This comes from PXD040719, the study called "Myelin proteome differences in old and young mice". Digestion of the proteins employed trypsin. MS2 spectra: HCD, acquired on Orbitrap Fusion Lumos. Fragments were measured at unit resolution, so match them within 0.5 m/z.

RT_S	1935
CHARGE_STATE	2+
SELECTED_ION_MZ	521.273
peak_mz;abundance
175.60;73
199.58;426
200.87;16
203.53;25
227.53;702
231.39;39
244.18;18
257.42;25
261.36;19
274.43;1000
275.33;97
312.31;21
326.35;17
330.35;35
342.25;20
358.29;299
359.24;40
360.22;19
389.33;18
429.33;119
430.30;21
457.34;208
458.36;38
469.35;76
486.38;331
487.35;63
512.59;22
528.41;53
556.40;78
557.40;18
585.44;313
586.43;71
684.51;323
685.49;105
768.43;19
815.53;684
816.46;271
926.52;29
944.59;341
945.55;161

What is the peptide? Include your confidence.
PEMVVPDVR - confident

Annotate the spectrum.
257.42 = y2-NH3 | 274.43 = y2 | 330.35 = a3 | 358.29 = b3 | 359.24 = b3 isotope | 389.33 = y3 | 429.33 = a4 | 457.34 = b4 | 458.36 = b4 isotope | 469.35 = y4-NH3 | 486.38 = y4 | 487.35 = y4 isotope | 512.59 = precursor-H2O 2+ | 528.41 = a5 | 556.40 = b5 | 557.40 = b5 isotope | 585.44 = y5 | 586.43 = y5 isotope | 684.51 = y6 | 685.49 = y6 isotope | 768.43 = b7 | 815.53 = y7 | 816.46 = y7 isotope | 926.52 = y8-H2O | 944.59 = y8 | 945.55 = y8 isotope

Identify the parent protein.
Periaxin (Prx, O55103), residues 483 to 491.

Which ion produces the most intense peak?
You are looking at y2 at m/z 274.43, which corresponds to the last 2 residues (VR), charge 1+.

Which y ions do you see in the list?
y2, y3, y4, y5, y6, y7 and y8.